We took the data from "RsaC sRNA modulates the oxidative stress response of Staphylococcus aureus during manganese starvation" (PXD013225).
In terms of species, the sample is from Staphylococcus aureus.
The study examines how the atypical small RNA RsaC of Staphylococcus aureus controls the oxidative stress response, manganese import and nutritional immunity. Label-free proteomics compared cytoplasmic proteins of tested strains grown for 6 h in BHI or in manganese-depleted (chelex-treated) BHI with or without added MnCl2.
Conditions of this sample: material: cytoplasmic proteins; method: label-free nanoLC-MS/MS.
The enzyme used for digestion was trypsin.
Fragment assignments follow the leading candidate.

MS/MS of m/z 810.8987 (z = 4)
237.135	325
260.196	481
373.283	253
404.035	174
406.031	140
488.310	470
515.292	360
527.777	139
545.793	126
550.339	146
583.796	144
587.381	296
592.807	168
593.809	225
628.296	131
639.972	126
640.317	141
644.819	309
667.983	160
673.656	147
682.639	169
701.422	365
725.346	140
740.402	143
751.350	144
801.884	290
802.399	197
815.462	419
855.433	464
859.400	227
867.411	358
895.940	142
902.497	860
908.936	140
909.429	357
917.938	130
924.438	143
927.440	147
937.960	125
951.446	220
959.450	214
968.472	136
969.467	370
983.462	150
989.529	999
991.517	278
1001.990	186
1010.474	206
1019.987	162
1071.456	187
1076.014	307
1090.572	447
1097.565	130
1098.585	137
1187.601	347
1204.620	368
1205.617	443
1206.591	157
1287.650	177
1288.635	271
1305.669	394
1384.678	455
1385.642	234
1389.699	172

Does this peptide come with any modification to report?
Nope.

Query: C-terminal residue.
That is lysine (K).

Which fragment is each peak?
260.196 (y2), 373.283 (y3), 488.310 (y4), 515.292 (b5), 545.793 (y10²⁺), 583.796 (b11-H2O²⁺), 587.381 (y5), 592.807 (b11²⁺), 593.809 (y11-H2O²⁺), 644.819 (y12-NH3²⁺), 701.422 (y6), 740.402 (b7), 751.350 (b21³⁺), 801.884 (b15-NH3²⁺), 802.399 (y15-H2O²⁺), 815.462 (y7), 855.433 (b8), 867.411 (b16²⁺), 902.497 (y8), 908.936 (b17-H2O²⁺), 909.429 (y25³⁺), 917.938 (b17²⁺), 951.446 (b9-H2O), 959.450 (b18-H2O²⁺), 968.472 (b18²⁺), 969.467 (b9), 989.529 (y9), 1010.474 (b19-NH3²⁺), 1019.987 (y19-H2O²⁺), 1076.014 (b20²⁺), 1090.572 (y10), 1097.565 (b10), 1187.601 (y11-NH3), 1204.620 (y11), 1205.617 (y11 M+1), 1287.650 (y12-H2O), 1288.635 (y12-NH3), 1305.669 (y12), 1389.699 (y13-NH3)

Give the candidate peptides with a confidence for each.
#1 VATSRPQDNKSFSSNNTTTNTSSNNVDILK: 99%

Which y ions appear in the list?
y2, y3, y4, y5, y6, y7, y8, y9, y10, y11, y12 and y25.